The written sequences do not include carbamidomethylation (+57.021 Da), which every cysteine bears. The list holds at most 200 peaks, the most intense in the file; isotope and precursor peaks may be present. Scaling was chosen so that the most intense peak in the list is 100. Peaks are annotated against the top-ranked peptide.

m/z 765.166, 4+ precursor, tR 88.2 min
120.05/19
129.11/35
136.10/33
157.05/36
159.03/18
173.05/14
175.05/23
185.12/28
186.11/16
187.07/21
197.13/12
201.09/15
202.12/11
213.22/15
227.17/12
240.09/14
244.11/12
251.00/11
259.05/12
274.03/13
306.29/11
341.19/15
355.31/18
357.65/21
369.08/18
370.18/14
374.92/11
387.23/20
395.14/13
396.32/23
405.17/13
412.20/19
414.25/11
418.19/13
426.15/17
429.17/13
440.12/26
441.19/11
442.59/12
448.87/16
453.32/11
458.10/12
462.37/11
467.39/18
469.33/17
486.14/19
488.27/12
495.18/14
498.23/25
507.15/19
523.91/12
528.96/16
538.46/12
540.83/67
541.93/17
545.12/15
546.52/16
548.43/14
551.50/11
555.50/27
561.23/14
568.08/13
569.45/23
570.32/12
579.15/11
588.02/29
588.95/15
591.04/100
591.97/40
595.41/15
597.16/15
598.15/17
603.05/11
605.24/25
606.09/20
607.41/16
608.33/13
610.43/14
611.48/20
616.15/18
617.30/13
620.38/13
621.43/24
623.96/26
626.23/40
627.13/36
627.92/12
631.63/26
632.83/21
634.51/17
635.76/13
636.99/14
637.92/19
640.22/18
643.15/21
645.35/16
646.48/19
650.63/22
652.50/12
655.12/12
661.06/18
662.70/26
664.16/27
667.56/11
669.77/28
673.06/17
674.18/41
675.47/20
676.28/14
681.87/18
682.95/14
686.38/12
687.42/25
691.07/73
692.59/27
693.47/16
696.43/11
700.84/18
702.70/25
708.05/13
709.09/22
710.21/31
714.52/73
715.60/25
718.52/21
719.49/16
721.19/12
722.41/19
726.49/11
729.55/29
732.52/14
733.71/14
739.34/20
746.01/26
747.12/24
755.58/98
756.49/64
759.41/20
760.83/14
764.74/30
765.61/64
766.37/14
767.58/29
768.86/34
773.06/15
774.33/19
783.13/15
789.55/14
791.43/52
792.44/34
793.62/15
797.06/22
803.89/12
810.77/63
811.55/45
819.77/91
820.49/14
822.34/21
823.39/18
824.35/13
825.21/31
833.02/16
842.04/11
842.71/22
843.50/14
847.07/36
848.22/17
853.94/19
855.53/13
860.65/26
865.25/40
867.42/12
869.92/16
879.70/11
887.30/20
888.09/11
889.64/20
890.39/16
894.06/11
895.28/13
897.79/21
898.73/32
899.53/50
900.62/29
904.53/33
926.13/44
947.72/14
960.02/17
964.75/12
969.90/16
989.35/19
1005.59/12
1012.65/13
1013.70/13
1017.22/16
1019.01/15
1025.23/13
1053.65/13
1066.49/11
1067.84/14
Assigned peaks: 175.05 = y1 +R, 306.29 = y2 +M, 405.17 = y3 +V, 714.52 = y6 +PVL, 899.53 = y8 +GK, 1012.65 = y9 +L, 591.04 = y11++ +PA, 691.07 = y13++ +EA, 755.58 = y14++ +E, 819.77 = y15++ +Q, 926.13 = y18++ +GGV, 185.12 = b2 +AL, 791.43 = b8, 904.53 = b9 +L, 1005.59 = b10 +T, 157.05 = a2 or y1-H2O, 715.60 = y6 isotope, 792.44 = b8 isotope, 900.62 = y8 isotope
Interpretation: ALDAAHIVLTDSGGVQEEAPALGKPVLVMR (confidence 99%)
Modified residues: none | Molecular formula: C134H225N37O42S | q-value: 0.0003 | Stretches of unproven order: A1-L2, D3-V8, D11-S12, G13-V15, E18-A19, P20-A21, G23-K24, P25-L27

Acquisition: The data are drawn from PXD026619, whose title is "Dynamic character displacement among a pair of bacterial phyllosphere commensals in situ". The study covers Rhizobium sp. Leaf68 and Sphingomonas sp. Leaf257. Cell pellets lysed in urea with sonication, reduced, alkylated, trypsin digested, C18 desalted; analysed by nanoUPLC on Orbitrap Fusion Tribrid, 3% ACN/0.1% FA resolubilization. Protease used: trypsin. Data were collected with HCD fragmentation on Orbitrap Fusion. Fragment masses are of low resolution, good to about 0.5 m/z.